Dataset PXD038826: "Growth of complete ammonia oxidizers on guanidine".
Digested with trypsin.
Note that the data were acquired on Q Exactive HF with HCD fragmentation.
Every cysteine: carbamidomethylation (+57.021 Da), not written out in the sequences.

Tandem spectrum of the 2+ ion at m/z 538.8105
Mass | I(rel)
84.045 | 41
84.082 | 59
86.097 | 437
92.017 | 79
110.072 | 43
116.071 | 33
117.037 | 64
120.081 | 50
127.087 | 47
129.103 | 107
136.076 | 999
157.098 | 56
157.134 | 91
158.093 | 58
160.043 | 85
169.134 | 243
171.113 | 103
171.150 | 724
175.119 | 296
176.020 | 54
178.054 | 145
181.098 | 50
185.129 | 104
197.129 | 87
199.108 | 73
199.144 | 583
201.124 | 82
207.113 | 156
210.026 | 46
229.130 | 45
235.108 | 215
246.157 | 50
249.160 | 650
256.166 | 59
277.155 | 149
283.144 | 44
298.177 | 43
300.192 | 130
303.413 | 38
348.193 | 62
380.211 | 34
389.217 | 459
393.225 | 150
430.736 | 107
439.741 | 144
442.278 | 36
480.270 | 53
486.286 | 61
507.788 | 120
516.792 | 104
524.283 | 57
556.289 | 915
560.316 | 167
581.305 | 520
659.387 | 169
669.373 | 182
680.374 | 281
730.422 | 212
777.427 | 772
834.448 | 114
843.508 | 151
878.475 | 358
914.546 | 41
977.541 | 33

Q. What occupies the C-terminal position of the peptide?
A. Arginine [R].

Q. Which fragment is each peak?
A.
ion	m/z
imm F	120.081
y1-NH3	158.093
a2	171.150
y1	175.119
b2	199.144
int(VTP)	298.177
b3	300.192
y7-H2O(2+)	380.211
y7(2+)	389.217
y8-H2O(2+)	430.736
y8(2+)	439.741
y9-H2O(2+)	480.270
y4	524.283
y5	581.305
y6	680.374
y7	777.427
y8	878.475
y9	977.541

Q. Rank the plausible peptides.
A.
1. VVTPVGTFTR (99%)

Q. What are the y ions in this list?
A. y1, y4, y5, y6, y7, y8 and y9.